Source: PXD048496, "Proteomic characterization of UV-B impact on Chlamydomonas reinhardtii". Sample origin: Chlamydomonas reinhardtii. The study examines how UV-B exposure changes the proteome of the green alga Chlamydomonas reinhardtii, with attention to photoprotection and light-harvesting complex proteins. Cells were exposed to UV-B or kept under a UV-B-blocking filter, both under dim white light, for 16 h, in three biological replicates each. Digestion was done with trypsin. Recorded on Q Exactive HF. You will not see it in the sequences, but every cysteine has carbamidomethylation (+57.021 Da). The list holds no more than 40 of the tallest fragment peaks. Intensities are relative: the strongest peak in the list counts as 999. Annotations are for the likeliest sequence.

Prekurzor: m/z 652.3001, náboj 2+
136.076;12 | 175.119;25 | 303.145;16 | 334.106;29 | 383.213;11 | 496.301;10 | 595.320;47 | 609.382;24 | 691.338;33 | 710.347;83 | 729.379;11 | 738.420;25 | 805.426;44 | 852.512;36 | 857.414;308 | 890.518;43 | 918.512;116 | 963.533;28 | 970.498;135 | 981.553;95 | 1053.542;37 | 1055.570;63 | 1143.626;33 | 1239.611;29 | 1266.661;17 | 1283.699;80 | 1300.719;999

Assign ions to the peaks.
[(175.119, "y1"), (595.320, "y4"), (710.347, "y5"), (857.414, "y6"), (970.498, "y7"), (334.106, "b3"), (1053.542, "y8-CH4SO"), (136.076, "Y immonium")]

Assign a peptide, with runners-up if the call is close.
ADM(+15.99)IFDEYKR
P(correct): 0.99

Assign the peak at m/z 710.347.
m/z 710.347 is identified as y5, representing the last 5 residues (DEYKR), charge 1+.

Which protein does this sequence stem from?
Uncharacterized protein (CHLRE_07g340200v5, A8ITK6), residues 289 to 298.